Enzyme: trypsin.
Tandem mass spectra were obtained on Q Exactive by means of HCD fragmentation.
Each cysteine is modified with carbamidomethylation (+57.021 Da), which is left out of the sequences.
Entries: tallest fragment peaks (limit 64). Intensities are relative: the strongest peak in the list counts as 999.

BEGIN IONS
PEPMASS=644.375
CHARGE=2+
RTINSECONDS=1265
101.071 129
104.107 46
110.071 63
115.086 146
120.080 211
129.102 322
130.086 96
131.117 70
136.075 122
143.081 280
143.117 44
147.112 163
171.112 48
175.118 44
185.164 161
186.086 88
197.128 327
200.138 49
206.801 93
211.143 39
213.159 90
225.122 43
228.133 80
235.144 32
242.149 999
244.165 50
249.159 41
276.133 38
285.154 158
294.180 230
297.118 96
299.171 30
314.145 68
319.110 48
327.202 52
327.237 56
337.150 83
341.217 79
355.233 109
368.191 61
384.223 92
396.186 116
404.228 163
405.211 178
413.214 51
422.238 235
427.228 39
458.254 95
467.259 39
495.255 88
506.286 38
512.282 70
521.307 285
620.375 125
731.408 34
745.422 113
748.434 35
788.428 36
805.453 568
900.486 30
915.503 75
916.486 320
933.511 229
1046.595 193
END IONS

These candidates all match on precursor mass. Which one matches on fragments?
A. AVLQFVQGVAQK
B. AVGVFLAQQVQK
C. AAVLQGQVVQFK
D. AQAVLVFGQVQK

C, AAVLQGQVVQFK. b and y ions that find a matching peak: 2 for A, 4 for B, 13 for C and 2 for D.

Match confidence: 0.99
Fragment annotation: 101.071 [imm Q]; 115.086 [a(2)]; 120.080 [imm F]; 129.102 [y(1)-H2O]; 130.086 [y(1)-NH3]; 143.081 [b(2)]; 143.117 [AV-CO internal]; 147.112 [y(1)]; 171.112 [AV internal]; 185.164 [VL-CO internal]; 186.086 [QG internal]; 200.138 [QV-CO internal]; 213.159 [VL internal]; 228.133 [QV internal]; 242.149 [b(3)]; 276.133 [QF internal]; 285.154 [GQV internal]; 294.180 [y(2)]; 299.171 [LQG internal]; 314.145 [QGQ internal]; 327.202 [QVV internal]; 327.237 [a(4)]; 341.217 [VLQ internal]; 355.233 [b(4)]; 384.223 [GQVV internal]; 404.228 [y(3)-H2O]; 405.211 [y(3)-NH3]; 413.214 [QGQV internal]; 422.238 [y(3)]; 427.228 [LQGQ internal]; 467.259 [y(8)(2+)]; 521.307 [y(4)]; 620.375 [y(5)]; 731.408 [y(6)-NH3]; 748.434 [y(6)]; 788.428 [y(7)-NH3]; 805.453 [y(7)]; 916.486 [y(8)-NH3]; 933.511 [y(8)]; 1046.595 [y(9)]